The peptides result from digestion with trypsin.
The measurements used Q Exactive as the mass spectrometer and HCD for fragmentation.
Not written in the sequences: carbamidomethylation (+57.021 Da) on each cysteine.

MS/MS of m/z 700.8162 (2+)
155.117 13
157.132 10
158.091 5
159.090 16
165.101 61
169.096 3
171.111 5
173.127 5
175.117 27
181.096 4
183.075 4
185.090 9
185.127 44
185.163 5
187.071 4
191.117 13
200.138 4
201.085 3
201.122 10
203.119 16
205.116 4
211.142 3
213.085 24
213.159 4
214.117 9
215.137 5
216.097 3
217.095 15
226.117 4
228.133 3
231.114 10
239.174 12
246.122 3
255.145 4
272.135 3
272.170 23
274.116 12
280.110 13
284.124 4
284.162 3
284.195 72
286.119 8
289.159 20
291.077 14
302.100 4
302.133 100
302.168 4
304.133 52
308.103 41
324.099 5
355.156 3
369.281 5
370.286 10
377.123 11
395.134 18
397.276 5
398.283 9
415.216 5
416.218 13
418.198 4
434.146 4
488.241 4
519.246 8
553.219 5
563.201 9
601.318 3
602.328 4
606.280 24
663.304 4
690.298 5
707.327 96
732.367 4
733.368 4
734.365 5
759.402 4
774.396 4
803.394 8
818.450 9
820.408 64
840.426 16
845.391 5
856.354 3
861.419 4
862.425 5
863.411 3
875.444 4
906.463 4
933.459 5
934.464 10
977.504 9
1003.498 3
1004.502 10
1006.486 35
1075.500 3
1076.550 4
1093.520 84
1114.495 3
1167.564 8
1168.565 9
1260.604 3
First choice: FCSWITSTENR
Confidence in the match: confident, 99%
Modifications: only the fixed ones
Formula: C60H89N17O20S
Calculated monoisotopic mass: 1399.6190 Da
Precursor mass error: -0.9 ppm
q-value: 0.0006
Neutral mass: 1399.618 Da
Order taken from the database: F1-C2
Assignments: 158.091 y1-NH3, 159.090 immonium W, 175.117 y1, 272.135 y2-NH3, 280.110 a2, 289.159 y2, 302.168 ITS internal, 308.103 b2, 377.123 b3-H2O, 395.134 b3, 418.198 y3, 434.146 CSW internal, 519.246 y4, 563.201 b4-H2O, 606.280 y5, 690.298 y6-NH3, 707.327 y6, 820.408 y7, 1006.486 y8, 1075.500 y9-H2O, 1093.520 y9